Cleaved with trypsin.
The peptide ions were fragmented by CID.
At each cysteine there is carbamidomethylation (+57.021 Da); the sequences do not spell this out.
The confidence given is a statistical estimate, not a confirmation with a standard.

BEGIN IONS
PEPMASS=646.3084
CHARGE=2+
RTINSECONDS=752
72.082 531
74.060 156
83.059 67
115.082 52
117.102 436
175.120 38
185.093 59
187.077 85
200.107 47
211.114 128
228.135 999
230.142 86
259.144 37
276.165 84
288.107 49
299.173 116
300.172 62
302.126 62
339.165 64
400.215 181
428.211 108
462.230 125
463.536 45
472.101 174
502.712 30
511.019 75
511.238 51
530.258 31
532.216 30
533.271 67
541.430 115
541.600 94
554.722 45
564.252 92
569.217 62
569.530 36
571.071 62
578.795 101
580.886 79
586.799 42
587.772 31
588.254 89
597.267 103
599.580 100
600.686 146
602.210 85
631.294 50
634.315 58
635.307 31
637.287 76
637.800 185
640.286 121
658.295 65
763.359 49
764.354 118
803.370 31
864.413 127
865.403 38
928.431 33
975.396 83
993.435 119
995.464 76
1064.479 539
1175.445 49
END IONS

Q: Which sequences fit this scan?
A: VQAETETAGETR
How sure: secure

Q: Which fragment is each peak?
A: 175.12 -> y1, 276.17 -> y2, 462.23 -> y4, 533.27 -> y5, 634.32 -> y6, 763.36 -> y7, 864.41 -> y8, 993.44 -> y9, 1064.48 -> y10, 228.14 -> b2, 299.17 -> b3, 428.21 -> b4, 658.30 -> b6, 259.14 -> y2-NH3, 587.77 -> y11-H2O++, 588.25 -> y11-NH3++, 640.29 -> b6-H2O, 637.80 -> precursor-NH3++, 72.08 -> imm V, 74.06 -> imm T

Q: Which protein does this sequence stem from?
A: DUF2892 domain-containing protein (BM92_07075, M0J4C7), residues 76 to 87.

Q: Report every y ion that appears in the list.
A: y1, y2, y4, y5, y6, y7, y8, y9 and y10.

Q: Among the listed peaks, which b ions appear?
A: b2, b3, b4 and b6.

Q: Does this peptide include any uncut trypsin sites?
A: No missed sites.